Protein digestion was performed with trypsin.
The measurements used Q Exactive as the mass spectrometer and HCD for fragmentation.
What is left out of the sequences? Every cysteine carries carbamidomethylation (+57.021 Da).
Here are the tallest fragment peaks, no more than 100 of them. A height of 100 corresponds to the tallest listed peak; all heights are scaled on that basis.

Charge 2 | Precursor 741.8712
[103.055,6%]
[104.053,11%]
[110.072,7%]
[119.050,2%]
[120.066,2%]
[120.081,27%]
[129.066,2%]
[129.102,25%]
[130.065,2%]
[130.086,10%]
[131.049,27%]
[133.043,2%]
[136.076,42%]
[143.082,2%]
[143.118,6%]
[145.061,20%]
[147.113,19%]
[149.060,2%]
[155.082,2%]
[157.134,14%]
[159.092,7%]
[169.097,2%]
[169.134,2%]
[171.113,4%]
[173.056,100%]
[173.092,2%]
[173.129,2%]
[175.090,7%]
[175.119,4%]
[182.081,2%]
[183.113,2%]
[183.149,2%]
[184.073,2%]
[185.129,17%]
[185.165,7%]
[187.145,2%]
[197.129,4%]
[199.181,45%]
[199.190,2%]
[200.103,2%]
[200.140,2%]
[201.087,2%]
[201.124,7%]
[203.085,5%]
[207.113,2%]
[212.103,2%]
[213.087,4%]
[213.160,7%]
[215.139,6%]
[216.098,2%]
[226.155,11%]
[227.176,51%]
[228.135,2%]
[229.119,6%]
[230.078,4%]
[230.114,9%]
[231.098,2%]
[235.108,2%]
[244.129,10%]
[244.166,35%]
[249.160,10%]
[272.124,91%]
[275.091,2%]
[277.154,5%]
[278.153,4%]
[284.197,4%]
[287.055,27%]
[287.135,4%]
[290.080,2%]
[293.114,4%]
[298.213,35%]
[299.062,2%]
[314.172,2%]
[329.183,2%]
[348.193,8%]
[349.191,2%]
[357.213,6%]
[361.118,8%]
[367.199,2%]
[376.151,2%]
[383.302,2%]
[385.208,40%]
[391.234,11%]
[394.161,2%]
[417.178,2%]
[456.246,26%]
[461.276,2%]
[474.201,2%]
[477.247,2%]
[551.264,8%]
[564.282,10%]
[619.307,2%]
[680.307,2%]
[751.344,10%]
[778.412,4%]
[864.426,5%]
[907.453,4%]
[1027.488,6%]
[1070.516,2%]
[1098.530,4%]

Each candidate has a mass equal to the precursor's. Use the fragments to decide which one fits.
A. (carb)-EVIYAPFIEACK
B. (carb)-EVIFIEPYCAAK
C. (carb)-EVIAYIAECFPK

Candidate C. The b and y ions that match come to 7 for A, 5 for B and 14 for C.

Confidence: 90%
Fragment ions:
- 120.081: F immonium
- 129.102: y(1)-H2O
- 130.086: y(1)-NH3
- 133.043: C(cam) immonium
- 136.076: Y immonium
- 145.061: a(1)
- 147.113: y(1)
- 157.134: int. IA-CO
- 173.056: b(1)
- 173.092: int. AE-CO
- 185.129: int. IA
- 185.165: int. VI-CO
- 201.087: int. AE
- 207.113: int. AY-CO
- 213.160: int. VI
- 226.155: y(2)-H2O
- 235.108: int. AY
- 244.129: a(2)
- 244.166: y(2)
- 249.160: int. YI-CO
- 272.124: b(2)
- 277.154: int. YI
- 284.197: int. VIA
- 290.080: int. EC
- 314.172: int. IAE
- 348.193: int. IAY
- 357.213: a(3)
- 361.118: int. AEC
- 367.199: b(3)-H2O
- 385.208: b(3)
- 391.234: y(3)
- 456.246: b(4)
- 461.276: int. IAYI
- 474.201: int. IAEC
- 551.264: y(4)
- 619.307: b(5)
- 680.307: y(5)
- 751.344: y(6)
- 864.426: y(7)
- 1027.488: y(8)
- 1098.530: y(9)